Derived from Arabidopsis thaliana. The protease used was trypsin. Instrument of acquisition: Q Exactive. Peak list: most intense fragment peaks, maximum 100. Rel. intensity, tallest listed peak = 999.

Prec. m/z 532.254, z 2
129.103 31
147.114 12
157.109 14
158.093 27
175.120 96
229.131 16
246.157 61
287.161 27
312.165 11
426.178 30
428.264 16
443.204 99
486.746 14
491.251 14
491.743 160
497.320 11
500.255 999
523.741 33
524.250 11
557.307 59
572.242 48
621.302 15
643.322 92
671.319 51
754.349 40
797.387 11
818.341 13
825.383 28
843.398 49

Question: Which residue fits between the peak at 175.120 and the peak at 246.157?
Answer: The gap equals 71.037 and corresponds to alanine (A), which has a residue mass of 71.037.

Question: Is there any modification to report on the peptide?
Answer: Yes. Modification entry: oxidation on M7.

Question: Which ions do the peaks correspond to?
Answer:
y1: 175.120
y2: 246.157
y5: 621.302
b4: 443.204
b5: 572.242
b6: 671.319
b7: 818.341
y1-H2O: 157.109
y1-NH3: 158.093
y2-NH3: 229.131
y4-CH4SO: 428.264
y5-CH4SO: 557.307
y8-CH4SO: 843.398
b4-NH3: 426.178
b7-CH4SO: 754.349
b8-CH4SO: 825.383
a6: 643.322
prec-CH4SO 2+: 500.255
prec-NH3 2+: 523.741

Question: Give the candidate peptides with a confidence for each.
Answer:
#1 RGNDEVM[Oxidation]AR (prob. 99%)

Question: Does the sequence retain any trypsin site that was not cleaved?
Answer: Missed sites: 1, after R1.

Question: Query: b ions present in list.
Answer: b4, b5, b6 and b7.

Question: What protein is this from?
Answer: Aconitate hydratase 2, mitochondrial (ACO2, Q94A28), residues 814 to 822; it is shared, with other genes numbering 2.

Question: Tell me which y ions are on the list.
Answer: y1, y2 and y5.